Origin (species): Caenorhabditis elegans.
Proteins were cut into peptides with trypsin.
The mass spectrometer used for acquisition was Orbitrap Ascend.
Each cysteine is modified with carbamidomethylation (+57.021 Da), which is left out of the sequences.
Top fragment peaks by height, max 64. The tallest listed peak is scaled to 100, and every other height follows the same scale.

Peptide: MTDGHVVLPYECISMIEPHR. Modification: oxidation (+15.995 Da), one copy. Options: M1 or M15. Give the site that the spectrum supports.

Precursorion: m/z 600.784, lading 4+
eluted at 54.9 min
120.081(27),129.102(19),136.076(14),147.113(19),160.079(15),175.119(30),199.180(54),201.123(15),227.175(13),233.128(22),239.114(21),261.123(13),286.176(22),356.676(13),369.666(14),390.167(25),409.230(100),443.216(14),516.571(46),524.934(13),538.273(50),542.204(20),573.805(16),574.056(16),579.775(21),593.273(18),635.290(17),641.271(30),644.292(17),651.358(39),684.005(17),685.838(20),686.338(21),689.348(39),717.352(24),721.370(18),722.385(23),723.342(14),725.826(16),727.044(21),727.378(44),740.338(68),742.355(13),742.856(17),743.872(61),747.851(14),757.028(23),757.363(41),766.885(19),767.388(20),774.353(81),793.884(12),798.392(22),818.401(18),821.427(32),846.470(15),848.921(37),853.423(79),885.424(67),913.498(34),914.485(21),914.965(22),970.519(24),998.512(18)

M15 is the site: MTDGHVVLPYECISM[Oxidation]IEPHR. Judged by b7 at 740.338, y12++ at 774.353 and b8 at 853.423, the fit is to M15 and not to M1.

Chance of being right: 0.99
Marked peaks: 409.23 is y3; 774.35 is y12++; 853.42 is b8; 740.34 is b7; 885.42 is y7; 538.27 is y4; 516.57 is y12+++; 757.36 is y19+++ isotope; 651.36 is y5; 821.43 is y7-CH4SO; 175.12 is y1; 641.27 is b6; 390.17 is int(PYE); 757.03 is y19+++; 798.39 is y6; 579.78 is y9++; 542.20 is b5; 998.51 is y8; 742.86 is y12-CH4SO++ isotope; 644.29 is y10++; 635.29 is y10-H2O++; 725.83 is y11++; 201.12 is int(IS); 723.34 is y18+++; 443.22 is y7++; 136.08 is immonium Y; 261.12 is y4-NH3++; 742.36 is y12-CH4SO++